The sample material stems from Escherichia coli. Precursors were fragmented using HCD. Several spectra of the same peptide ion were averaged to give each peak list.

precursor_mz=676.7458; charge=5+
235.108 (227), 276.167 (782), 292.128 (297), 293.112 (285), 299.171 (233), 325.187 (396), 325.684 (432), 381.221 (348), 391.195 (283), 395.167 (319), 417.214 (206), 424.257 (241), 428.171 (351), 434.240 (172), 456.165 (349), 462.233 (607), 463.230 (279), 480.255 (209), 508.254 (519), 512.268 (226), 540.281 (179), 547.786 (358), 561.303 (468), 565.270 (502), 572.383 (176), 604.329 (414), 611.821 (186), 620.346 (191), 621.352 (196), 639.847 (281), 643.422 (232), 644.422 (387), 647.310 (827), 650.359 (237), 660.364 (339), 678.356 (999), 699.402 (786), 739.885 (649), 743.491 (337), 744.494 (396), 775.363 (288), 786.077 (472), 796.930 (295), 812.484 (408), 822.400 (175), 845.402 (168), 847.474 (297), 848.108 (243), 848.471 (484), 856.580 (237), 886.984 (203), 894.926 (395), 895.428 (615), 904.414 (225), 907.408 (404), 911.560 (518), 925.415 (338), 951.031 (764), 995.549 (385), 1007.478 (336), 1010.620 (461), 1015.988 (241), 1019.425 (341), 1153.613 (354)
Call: AGEHIGIC(+57.02)SVC(+57.02)SAHPLVIEAALAFDRNSTRK (confident)
Mods: carbamidomethylation on C8 and carbamidomethylation on C11
Calculated monoisotopic mass: 3378.6925 Da
Share of listed intensity explained: 38%
Backbone bonds with an ion: 16 of 30
Organism: Escherichia coli
Order not shown by the fragments: A1-H4, C11-H14, P15-V17, F24-D25, R26-K31
Marked peaks: 381.22: y6++, 395.17: b4, 456.17: int(C(+57.02)SAH), 480.26: a5, 508.25: b5, 512.27: y8++, 547.79: y9++, 565.27: b6, 604.33: y10++, 639.85: y11++, 650.36: a7, 678.36: b7, 739.89: y13++, 786.08: y21+++, 848.11: y23+++, 894.93: b17++, 895.43: b17++ isotope, 907.41: b9-H2O, 925.42: b9, 951.03: y17++, 1015.99: b19++